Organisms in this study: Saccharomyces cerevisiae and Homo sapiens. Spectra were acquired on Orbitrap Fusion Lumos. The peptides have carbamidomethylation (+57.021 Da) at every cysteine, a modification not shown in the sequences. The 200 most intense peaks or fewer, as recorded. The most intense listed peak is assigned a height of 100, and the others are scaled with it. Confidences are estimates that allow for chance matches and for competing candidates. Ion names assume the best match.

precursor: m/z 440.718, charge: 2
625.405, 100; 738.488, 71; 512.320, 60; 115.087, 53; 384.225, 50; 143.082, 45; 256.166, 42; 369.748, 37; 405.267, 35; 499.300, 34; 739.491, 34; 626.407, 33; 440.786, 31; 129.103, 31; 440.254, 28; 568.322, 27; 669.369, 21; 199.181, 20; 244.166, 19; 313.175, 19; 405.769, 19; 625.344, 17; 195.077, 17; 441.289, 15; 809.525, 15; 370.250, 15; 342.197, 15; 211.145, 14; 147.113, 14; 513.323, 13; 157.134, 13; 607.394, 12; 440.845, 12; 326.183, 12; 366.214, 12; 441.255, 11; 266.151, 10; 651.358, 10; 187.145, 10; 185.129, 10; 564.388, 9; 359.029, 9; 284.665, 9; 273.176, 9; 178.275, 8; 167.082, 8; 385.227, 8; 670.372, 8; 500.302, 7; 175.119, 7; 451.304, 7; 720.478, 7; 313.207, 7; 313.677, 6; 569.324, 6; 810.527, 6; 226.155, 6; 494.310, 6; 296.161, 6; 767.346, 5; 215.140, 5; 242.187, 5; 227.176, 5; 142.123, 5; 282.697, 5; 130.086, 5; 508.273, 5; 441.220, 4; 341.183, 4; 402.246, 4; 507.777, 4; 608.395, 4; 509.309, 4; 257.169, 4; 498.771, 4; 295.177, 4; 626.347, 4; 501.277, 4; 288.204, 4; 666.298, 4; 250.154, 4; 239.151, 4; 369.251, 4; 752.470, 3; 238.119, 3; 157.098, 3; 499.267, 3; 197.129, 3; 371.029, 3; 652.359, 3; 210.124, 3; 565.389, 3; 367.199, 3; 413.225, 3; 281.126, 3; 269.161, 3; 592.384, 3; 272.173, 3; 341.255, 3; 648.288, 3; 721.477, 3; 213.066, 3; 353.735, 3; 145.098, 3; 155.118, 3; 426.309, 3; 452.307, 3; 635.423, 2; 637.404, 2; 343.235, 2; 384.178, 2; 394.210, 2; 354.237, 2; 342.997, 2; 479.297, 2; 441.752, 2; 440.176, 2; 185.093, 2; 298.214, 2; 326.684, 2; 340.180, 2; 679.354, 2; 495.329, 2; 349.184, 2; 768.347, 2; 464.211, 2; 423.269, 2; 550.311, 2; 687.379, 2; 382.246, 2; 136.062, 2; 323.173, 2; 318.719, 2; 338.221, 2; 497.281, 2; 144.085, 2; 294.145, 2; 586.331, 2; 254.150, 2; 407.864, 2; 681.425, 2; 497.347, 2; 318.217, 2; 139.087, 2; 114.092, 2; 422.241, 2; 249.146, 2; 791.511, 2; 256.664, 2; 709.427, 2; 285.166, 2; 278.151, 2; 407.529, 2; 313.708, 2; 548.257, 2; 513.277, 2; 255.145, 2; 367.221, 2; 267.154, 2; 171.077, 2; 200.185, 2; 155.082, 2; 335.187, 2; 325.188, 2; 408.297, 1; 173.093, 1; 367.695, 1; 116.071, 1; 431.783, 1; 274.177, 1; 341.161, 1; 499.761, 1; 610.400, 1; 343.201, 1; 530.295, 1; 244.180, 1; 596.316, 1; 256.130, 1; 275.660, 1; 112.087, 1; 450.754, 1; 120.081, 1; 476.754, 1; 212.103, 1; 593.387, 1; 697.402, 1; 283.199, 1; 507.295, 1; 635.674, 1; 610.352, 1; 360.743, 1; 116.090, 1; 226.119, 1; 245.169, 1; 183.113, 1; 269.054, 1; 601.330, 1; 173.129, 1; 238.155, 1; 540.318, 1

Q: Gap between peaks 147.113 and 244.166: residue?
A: Spacing 97.053 -> proline (P), residue mass 97.053.

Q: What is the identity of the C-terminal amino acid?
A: K, that is, lysine.

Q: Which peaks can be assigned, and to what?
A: 147.113 y1 +K, 244.166 y2 +P, 341.183 y6(2+), 129.103 y1-H2O, 130.086 y1-NH3, 226.155 y2-H2O, 313.175 y3-H3PO4, 384.225 y4-H3PO4, 512.320 y5-H3PO4, 256.664 y5-H3PO4(2+), 245.169 y2 iso1, 385.227 y4-H3PO4 iso1, 513.323 y5-H3PO4 iso1

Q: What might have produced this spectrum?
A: AQAKAS(+79.97)PK
Reliability: very strong
Not ruled out: none

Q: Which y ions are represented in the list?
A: y1, y2 and y6.

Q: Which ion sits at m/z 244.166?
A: Assignment for m/z 244.166: y2, i.e. the last 2 residues (PK), charge 1+.